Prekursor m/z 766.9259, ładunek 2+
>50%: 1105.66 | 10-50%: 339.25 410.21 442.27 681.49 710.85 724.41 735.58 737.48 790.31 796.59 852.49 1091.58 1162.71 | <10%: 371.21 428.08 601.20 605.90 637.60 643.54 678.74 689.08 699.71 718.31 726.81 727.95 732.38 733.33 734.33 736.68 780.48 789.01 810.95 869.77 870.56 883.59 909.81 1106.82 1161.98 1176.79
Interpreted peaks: y3 +PVR = 371.21, y4 +A = 442.27, y7 +PAA = 681.49, y8 +V = 780.48, y11 +PVE = 1105.66, y12 +A = 1176.79, b5 = 428.08, b9 = 852.49, b12 +PAA = 1091.58, b13 +A = 1162.71, b4-H2O = 339.25, b5-H2O = 410.21, y11 M+1 = 1106.82
Proposed peptide: [Acetyl]-AAATAPVEVPAAAPVR (confident, 99%)
Mods: acetylation on the N-terminus | Calculated mass: 1531.8358 Da | Backbone bonds with an ion: 6 of 15 | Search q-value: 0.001 | Precursor neutral mass: 1531.837 Da | Order not fixed by the main ion series: A1-T4, P6-E8, P10-A12, P14-R16

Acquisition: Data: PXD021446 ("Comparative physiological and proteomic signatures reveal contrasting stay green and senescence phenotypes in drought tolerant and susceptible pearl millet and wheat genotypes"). The study covers Triticum aestivum and [Pennisetum] glaucum subsp. monodii. Protease for the digest: trypsin. How were the spectra acquired? On LTQ Orbitrap Elite, using CID. Fragment m/z values are accurate only to about 0.5.